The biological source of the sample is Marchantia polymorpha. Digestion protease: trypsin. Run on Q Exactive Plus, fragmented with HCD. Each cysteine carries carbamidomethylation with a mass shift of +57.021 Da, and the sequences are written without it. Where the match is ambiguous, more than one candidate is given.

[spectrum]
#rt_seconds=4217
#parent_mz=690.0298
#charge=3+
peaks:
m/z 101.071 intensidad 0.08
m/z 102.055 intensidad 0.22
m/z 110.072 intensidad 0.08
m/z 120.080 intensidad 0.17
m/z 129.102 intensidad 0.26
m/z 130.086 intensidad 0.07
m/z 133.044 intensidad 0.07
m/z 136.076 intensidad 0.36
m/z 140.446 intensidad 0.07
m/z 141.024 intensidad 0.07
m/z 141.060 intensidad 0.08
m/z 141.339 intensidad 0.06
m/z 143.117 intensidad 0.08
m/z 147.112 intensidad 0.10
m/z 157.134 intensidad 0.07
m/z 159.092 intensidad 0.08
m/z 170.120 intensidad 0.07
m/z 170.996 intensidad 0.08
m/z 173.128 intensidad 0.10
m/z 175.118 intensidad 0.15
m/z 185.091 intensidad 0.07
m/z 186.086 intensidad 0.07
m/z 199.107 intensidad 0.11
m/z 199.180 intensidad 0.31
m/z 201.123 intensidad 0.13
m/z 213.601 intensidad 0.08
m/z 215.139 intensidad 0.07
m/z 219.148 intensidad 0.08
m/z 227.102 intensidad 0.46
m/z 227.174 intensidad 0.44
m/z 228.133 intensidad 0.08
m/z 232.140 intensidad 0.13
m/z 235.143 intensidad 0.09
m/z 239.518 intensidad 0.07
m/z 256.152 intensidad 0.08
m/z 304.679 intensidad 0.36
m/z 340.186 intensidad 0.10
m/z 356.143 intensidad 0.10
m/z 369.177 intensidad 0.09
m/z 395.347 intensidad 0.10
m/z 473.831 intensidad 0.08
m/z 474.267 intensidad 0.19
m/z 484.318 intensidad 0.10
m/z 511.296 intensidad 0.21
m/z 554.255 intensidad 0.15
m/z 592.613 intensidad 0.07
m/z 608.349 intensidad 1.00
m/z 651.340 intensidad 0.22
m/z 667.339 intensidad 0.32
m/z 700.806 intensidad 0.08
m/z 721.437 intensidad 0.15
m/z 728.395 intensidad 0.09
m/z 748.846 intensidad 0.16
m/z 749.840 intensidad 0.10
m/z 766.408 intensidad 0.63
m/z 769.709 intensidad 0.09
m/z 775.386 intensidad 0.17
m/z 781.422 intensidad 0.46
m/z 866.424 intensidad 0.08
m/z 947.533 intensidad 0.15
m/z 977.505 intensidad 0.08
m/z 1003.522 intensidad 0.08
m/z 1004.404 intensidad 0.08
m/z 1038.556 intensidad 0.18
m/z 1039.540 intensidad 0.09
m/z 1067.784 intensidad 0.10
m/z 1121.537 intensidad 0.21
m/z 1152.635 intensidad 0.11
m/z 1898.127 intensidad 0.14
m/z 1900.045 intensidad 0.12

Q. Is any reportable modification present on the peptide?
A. None.

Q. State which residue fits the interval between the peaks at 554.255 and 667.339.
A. Observed difference: 113.084. Matching residue: leucine or isoleucine (L/I). Residue mass: 113.084.

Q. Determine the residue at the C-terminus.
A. Arginine, symbol R.

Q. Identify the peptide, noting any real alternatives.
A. VTSHEIVPEEPELPPAPAR
Probability: 99%

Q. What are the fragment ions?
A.
imm(E) 102.055
imm(H) 110.072
a2 173.128
y1 175.118
b2 201.123
y5(2+) 256.152
y6(2+) 304.679
internal PEL 340.186
internal PEE 356.143
y9(2+) 474.267
y5 511.296
b5 554.255
y6 608.349
b6 667.339
y7 721.437
b7 766.408
y9 947.533
b10 1121.537

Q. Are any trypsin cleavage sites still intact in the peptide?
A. The peptide contains none.

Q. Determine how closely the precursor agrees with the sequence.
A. That is an error of +1.9 ppm, since the calculated m/z is 690.0285.

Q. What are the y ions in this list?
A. y1, y5, y6, y7 and y9.